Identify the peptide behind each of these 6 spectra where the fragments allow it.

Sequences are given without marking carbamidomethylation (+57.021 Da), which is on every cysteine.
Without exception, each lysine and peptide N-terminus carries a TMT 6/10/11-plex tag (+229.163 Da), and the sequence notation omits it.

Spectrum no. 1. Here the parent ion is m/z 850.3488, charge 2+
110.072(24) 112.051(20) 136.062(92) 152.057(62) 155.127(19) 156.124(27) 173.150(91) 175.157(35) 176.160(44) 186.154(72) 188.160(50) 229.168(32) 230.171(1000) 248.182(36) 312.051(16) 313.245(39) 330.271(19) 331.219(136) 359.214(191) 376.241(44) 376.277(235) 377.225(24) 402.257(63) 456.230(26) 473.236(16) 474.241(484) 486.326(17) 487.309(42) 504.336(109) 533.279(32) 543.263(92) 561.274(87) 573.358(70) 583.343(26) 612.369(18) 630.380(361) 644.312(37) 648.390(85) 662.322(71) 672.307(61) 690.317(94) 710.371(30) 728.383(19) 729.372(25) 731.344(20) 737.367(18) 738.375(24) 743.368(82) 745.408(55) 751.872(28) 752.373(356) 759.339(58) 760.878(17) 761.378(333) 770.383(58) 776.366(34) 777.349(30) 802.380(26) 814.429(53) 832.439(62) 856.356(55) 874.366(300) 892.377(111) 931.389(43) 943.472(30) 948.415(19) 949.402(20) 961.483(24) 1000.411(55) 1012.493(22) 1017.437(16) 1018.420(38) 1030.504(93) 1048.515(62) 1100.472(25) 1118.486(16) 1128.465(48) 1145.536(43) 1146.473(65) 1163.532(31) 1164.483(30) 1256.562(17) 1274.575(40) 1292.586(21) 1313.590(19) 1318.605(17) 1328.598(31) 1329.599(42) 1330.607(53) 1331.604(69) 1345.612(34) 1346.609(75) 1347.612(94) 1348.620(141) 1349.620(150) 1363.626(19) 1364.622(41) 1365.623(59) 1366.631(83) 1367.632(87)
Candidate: EDSES(+79.97)DGS(+79.97)QK
Assignment confidence: 65%
Other possibilities: EDS(+79.97)ESDGS(+79.97)QK (35%)
Fragment ions, assuming the first: y1 = 376.28, y2 = 504.34, b1 = 359.21, b2 = 474.24, b3 = 561.27, b4 = 690.32, y2-H2O = 486.33, y2-NH3 = 487.31, y3-H3PO4 = 573.36, y4-H3PO4 = 630.38, y5-H3PO4 = 745.41, b2-H2O = 456.23, b3-H2O = 543.26, b4-H2O = 672.31, b5-H3PO4 = 759.34, b6-H3PO4 = 874.37, b7-H3PO4 = 931.39, a1 = 331.22, a3 = 533.28, a4 = 662.32, cleaved tag = 230.17

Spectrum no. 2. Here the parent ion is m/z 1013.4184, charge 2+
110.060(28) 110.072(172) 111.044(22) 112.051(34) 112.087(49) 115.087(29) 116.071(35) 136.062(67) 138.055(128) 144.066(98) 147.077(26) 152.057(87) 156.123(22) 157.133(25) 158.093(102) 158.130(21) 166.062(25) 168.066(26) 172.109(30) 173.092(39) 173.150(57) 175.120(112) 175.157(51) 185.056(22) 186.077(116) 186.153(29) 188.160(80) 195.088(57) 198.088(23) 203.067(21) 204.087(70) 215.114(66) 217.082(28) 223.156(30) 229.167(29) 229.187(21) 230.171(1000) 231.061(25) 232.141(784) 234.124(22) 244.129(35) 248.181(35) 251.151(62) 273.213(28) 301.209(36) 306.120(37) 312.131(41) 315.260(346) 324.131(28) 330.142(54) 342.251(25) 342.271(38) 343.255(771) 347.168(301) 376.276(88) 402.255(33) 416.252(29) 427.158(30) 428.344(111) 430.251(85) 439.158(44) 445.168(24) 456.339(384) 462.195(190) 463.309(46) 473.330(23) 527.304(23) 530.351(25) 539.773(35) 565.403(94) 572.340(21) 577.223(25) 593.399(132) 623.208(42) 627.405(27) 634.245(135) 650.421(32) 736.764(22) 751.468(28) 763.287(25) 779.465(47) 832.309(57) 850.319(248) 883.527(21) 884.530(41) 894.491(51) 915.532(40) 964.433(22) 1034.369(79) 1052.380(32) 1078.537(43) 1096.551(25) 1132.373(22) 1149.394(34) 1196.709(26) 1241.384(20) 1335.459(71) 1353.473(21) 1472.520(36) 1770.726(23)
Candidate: LIHGEDS(+79.97)DSEGDDDGR
Assignment confidence: 95%
Fragment ions: y1 = 175.12, y2 = 232.14, y3 = 347.17, y4 = 462.20, y5 = 577.22, y6 = 634.25, y7 = 763.29, y8 = 850.32, b1 = 343.26, b2 = 456.34, b3 = 593.40, b4 = 650.42, b5 = 779.47, b6 = 894.49, y1-NH3 = 158.09, y2-NH3 = 215.11, y3-NH3 = 330.14, y4-NH3 = 445.17, y8-H2O = 832.31, y10-H3PO4 = 1034.37, y11-H3PO4 = 1149.39, y13-H3PO4 = 1335.46, y14-H3PO4 = 1472.52, y14-H3PO4++ = 736.76, b8-H3PO4 = 1078.54, b8-H3PO4++ = 539.77, a1 = 315.26, a2 = 428.34, a3 = 565.40, a5 = 751.47, prec-H3PO4++ = 964.43, internal-DS-H2O = 185.06, internal-HG = 195.09, internal-DS = 203.07, internal-SE = 217.08, internal-IH-CO = 223.16, internal-DD = 231.06, internal-IH = 251.15, internal-HGE-H2O = 306.12, internal-HGE = 324.13, internal-HGED = 439.16, immonium H = 110.07, immonium R-NH3 = 112.09, cleaved tag = 230.17

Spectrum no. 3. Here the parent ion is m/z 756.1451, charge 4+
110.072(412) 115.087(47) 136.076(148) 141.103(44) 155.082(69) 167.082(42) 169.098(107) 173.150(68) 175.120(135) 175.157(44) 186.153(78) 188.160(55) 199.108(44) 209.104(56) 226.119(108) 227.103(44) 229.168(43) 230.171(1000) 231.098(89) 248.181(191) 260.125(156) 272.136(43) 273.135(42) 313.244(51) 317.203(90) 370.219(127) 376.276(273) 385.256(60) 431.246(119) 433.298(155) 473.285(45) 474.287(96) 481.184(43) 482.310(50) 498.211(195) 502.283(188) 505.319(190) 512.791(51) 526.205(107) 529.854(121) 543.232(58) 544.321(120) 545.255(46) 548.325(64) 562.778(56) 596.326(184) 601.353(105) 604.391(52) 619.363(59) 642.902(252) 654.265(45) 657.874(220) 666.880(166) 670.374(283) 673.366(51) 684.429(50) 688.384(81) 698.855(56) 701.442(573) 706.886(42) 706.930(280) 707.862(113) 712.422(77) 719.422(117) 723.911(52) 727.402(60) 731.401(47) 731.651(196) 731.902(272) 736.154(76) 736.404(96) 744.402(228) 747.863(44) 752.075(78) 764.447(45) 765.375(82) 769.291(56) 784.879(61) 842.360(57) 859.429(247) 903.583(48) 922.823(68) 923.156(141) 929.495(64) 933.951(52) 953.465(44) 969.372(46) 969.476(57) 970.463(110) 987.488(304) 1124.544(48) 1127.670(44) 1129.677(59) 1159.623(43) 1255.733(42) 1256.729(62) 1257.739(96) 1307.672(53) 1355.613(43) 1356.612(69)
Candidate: no peptide assigned

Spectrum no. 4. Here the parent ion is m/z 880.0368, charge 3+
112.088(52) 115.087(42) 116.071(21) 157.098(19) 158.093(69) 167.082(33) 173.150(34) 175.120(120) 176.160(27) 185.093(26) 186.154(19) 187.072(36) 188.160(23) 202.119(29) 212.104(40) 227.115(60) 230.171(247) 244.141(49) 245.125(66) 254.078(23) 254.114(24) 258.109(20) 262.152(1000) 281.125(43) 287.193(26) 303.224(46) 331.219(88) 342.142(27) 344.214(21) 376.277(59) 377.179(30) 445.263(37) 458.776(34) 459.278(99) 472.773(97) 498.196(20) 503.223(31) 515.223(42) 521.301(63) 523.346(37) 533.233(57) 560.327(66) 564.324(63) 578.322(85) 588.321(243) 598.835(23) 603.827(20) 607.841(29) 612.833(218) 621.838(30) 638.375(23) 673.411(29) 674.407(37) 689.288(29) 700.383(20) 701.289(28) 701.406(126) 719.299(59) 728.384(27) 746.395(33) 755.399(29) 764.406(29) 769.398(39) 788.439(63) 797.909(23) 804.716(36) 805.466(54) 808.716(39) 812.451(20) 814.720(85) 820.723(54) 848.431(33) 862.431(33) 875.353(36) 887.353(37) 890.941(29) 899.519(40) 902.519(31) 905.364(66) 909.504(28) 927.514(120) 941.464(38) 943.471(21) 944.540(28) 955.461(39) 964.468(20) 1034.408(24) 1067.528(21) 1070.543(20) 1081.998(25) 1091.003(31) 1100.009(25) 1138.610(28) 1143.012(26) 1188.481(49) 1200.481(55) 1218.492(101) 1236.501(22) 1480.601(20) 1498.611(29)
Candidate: TQEISRPNS(+79.97)PSEGEGES(+79.97)SDSR
Assignment confidence: 65%
Other possibilities: TQEISRPNS(+79.97)PSEGEGESS(+79.97)DSR (35%)
Fragment ions, assuming the first: y1 = 175.12, y2 = 262.15, y3 = 377.18, b1 = 331.22, b2 = 459.28, b3 = 588.32, b4 = 701.41, b5 = 788.44, b6 = 944.54, b6++ = 472.77, b7++ = 521.30, b8++ = 578.32, y1-NH3 = 158.09, y2-H2O = 244.14, y2-NH3 = 245.13, y5-H3PO4 = 533.23, y7-H3PO4 = 719.30, y9-H3PO4 = 905.36, y10-H3PO4 = 1034.41, y12-H3PO4 = 1218.49, b6-NH3 = 927.51, b8-NH3 = 1138.61, b9-H3PO4++ = 612.83, b12-H3PO4++ = 769.40, b13-H3PO4++ = 797.91, b14-H3PO4++ = 862.43, b15-H3PO4++ = 890.94, b16-H3PO4++ = 955.46, a1 = 303.22, a3 = 560.33, a4 = 673.41, internal-PS-CO = 157.10, internal-PS-H2O = 167.08, internal-PS = 185.09, internal-EG = 187.07, internal-PN = 212.10, internal-QE = 258.11, immonium R-NH3 = 112.09, cleaved tag = 230.17

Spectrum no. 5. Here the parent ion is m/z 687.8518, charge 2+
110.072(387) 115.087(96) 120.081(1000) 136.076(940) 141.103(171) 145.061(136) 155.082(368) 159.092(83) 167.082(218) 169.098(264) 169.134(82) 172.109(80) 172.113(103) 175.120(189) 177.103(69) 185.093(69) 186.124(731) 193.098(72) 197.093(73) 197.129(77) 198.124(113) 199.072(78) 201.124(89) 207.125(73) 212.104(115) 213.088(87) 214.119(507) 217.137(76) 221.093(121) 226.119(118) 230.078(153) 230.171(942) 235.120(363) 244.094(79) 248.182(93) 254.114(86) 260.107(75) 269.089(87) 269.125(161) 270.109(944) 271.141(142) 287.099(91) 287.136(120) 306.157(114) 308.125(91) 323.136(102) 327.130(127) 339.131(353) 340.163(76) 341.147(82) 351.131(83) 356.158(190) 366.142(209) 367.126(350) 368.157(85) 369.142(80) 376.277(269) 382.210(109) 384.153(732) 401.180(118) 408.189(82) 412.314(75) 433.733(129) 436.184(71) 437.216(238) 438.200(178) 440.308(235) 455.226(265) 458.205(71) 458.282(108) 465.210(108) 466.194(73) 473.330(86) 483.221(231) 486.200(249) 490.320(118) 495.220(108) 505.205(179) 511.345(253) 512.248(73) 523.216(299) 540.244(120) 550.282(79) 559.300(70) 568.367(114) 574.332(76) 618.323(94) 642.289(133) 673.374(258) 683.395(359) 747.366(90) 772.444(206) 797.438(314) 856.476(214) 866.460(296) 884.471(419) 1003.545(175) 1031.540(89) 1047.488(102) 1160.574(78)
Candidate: unknown

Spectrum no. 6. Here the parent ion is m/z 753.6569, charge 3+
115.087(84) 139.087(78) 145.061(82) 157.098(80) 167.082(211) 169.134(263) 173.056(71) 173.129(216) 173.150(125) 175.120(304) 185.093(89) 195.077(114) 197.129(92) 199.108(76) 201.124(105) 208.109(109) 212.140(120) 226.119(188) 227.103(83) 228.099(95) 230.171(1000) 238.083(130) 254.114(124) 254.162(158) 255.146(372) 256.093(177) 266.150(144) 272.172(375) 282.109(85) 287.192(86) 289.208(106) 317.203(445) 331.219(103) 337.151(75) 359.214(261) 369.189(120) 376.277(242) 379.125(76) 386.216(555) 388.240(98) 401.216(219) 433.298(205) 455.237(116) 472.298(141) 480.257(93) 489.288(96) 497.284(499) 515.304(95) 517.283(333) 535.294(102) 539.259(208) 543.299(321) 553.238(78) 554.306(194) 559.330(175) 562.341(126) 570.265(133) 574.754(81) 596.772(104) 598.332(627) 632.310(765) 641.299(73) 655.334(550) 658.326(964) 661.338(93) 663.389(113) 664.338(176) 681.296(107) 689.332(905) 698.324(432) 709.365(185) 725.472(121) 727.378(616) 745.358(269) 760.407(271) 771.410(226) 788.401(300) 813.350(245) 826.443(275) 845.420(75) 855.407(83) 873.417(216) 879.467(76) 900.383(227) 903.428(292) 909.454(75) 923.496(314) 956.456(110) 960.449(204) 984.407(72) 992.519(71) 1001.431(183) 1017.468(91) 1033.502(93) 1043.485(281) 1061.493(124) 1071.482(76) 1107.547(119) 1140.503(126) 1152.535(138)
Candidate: SPEDSQT(+79.97)DS(+79.97)PVETPQPR
Assignment confidence: 98%
Fragment ions: y1 = 175.12, y2 = 272.17, y4 = 497.28, y5 = 598.33, y6 = 727.38, y7 = 826.44, y8 = 923.50, b1 = 317.20, b3 = 543.30, b4 = 658.33, b5 = 745.36, b6 = 873.42, y2-H2O = 254.16, y2-NH3 = 255.15, y4-NH3 = 480.26, y6-H2O = 709.37, y9-H3PO4 = 992.52, y10-H3PO4 = 1107.55, b6-H2O = 855.41, b7-H3PO4 = 956.46, b8-H3PO4 = 1071.48, a1 = 289.21, a3 = 515.30, a6 = 845.42, cleaved tag = 230.17

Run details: The sample derives from Mus musculus. The study examines signaling changes underlying beta-cell dysfunction in obese diabetic db/db mice and their recovery toward a normal phenotype when moved from a hyperglycemic to a euglycemic environment. Pancreatic islets from db/db and wild-type mice were profiled by TMT-based quantitative phosphoproteomics and sialylated N-glycopeptide proteomics.